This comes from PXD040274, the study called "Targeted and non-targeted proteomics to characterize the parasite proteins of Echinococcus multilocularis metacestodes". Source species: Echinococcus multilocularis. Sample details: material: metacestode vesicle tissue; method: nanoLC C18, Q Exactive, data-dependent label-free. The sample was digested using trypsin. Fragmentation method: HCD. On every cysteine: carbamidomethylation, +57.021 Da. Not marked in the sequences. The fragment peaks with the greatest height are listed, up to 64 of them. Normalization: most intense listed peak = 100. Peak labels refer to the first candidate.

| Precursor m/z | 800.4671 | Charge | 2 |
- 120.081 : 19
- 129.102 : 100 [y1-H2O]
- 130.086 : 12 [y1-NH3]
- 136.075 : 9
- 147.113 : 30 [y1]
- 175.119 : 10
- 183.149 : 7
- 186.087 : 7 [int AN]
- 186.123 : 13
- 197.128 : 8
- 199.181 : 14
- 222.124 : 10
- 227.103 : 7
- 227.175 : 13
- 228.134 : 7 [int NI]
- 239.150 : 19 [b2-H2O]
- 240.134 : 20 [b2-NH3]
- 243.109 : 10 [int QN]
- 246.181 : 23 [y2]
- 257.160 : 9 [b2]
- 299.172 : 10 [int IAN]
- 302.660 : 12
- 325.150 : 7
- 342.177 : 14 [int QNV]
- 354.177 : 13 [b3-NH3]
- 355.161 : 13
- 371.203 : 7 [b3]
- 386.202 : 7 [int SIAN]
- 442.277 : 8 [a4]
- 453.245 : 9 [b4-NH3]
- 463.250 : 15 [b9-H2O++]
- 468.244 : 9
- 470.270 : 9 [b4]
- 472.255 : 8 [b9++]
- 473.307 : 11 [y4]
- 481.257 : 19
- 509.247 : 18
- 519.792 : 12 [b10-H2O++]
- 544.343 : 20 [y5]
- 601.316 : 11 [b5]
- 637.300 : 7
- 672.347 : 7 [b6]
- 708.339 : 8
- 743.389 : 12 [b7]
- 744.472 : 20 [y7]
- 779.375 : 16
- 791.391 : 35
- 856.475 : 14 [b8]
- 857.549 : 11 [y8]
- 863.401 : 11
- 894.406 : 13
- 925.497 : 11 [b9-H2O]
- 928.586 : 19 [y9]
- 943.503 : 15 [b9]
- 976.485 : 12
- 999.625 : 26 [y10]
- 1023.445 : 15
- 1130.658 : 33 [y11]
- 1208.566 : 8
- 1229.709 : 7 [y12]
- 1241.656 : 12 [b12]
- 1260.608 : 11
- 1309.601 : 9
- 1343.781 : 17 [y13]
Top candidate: KQNVMAAISIANIVK
Confidence: 99%
PTMs: none
Molecular formula: C70H126N20O20S
Calculated mass: 1598.9178 Da
Precursor error: +1.2 ppm
Cleavages seen: 13 of 14
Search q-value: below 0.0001
Protein's organism: Echinococcus multilocularis
Precursor neutral mass: 1598.920 Da
Residues whose order the peaks leave open: K1-Q2